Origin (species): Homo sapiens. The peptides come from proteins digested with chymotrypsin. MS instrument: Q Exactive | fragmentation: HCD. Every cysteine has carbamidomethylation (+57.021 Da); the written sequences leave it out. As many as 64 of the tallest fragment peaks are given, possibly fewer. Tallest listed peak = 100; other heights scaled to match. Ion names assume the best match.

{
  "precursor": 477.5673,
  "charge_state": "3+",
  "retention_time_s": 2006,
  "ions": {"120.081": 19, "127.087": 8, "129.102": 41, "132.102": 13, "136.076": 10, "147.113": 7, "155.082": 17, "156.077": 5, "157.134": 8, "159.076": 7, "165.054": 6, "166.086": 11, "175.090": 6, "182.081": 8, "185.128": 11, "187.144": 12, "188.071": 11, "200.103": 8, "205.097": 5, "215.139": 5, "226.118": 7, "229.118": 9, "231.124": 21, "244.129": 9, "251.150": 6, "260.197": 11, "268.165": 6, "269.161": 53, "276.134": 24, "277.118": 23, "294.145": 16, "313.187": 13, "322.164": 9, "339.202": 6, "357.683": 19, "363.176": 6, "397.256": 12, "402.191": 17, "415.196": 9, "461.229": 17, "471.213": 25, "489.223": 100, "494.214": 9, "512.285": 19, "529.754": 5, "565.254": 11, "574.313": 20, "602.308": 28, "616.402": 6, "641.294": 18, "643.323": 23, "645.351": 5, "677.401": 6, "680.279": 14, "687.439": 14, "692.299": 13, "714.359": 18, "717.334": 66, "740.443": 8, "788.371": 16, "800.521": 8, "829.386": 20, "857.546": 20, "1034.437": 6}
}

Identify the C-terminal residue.
It is leucine or isoleucine (L/I).

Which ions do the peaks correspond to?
[(132.102, "y1"), (229.118, "int. LD"), (244.129, "int. DK"), (251.150, "y2-H2O"), (269.161, "y2"), (322.164, "y5²⁺"), (357.683, "y6²⁺"), (397.256, "y3"), (402.191, "b4"), (415.196, "y7²⁺"), (461.229, "a5"), (471.213, "b5-H2O"), (489.223, "b5"), (512.285, "y4"), (574.313, "a6"), (602.308, "b6"), (641.294, "b12-H2O²⁺"), (643.323, "y5"), (714.359, "y6"), (717.334, "b7"), (788.371, "b8"), (829.386, "y7"), (1034.437, "b10")]

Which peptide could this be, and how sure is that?
RGMGSLDAMDKHL
Estimated confidence: firm

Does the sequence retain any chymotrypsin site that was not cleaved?
1; cleavage was missed after L6.

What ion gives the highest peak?
m/z 489.223: b5, the first 5 residues (RGMGS), charge 1+.

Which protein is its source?
Inosine-5'-monophosphate dehydrogenase 2 (IMPDH2, P12268), residues 412 to 424.